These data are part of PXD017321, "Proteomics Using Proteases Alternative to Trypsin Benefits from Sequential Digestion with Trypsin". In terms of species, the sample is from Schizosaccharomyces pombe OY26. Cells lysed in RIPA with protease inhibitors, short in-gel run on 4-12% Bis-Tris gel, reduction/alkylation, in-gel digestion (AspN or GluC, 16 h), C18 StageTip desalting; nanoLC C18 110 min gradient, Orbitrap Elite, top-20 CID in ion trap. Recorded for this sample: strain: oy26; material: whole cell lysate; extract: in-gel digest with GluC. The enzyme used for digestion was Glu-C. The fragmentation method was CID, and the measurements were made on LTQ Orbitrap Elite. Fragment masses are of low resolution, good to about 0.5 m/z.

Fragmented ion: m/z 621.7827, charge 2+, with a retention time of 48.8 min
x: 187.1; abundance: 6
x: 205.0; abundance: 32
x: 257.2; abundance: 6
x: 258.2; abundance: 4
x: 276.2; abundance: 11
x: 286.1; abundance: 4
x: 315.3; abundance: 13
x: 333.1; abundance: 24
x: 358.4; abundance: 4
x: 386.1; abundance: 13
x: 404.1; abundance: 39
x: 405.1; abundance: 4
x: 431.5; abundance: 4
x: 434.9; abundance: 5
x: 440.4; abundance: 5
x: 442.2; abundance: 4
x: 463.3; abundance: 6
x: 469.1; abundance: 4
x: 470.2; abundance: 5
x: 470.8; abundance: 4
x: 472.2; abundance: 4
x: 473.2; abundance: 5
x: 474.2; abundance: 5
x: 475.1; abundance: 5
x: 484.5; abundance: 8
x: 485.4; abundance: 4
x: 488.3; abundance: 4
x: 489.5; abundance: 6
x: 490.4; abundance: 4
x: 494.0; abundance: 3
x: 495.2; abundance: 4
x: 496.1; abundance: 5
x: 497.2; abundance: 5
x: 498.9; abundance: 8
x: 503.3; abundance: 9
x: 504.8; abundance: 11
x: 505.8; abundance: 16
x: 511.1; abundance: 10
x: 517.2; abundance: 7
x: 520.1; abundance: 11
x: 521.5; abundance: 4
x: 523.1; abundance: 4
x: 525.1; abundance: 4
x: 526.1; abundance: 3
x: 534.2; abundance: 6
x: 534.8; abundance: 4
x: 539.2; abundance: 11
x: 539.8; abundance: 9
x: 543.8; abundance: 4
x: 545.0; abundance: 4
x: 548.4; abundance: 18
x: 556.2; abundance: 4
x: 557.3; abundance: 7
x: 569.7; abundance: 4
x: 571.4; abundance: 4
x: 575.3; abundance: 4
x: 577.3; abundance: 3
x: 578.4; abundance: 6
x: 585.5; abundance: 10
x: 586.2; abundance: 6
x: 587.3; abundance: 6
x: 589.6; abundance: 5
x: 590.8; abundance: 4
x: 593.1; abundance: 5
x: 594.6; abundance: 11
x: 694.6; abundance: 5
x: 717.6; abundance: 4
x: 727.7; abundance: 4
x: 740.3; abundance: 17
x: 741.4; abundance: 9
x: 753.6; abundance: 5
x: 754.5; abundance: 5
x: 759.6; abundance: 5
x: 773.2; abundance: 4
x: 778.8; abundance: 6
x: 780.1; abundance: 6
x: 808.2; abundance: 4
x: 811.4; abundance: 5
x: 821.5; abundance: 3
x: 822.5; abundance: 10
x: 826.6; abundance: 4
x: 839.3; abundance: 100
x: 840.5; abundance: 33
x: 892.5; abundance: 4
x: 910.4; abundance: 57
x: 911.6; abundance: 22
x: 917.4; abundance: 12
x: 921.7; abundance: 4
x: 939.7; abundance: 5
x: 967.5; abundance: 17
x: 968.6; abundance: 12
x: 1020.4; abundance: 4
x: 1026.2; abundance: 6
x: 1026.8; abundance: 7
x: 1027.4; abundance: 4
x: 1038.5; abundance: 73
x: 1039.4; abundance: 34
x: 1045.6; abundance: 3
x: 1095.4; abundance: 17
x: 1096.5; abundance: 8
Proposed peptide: SESGEHIVAGAGE (prob. 0.99)
PTMs: none
Molecular formula: C50H79N15O22
Precursor mass error: -1.3 ppm
Share of listed intensity explained: 54%
Backbone bonds with an ion: 6 of 12
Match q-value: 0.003
Source protein: Elongation factor 2 (eft201, O14460)
Residues: 523-535
Protein's organism: Schizosaccharomyces pombe
Specificity: one end was not made by the enzyme
Peak annotations: 205.0 = y2, 333.1 = y4, 404.1 = y5, 503.3 = y6, 740.3 = b7, 839.3 = b8, 910.4 = b9, 967.5 = b10, 1038.5 = b11, 1095.4 = b12, 548.4 = b12^2, 386.1 = y5-H2O, 504.8 = y11-H2O^2, 286.1 = b3-H2O, 1020.4 = b11-H2O, 811.4 = a8, 276.2 = y3 or a3, 405.1 = y5 isotope, 741.4 = b7 isotope, 911.6 = b9 isotope, 968.6 = b10 isotope, 1039.4 = b11 isotope, 1096.5 = b12 isotope